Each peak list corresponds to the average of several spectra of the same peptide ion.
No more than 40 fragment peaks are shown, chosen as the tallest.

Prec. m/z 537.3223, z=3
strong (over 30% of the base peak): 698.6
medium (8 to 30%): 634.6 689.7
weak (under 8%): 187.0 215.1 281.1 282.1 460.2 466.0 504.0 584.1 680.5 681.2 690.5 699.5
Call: TIQTISLITHLIEK
Conf.: 60%
Matched peaks: 187.0 -> a2, 215.1 -> b2, 634.6 -> y11²⁺, 689.7 -> y12-H2O²⁺, 698.6 -> y12²⁺

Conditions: organism=Schizosaccharomyces pombe. Fragmentation technique: CID. The fragment scans are low resolution (about ±0.5 m/z).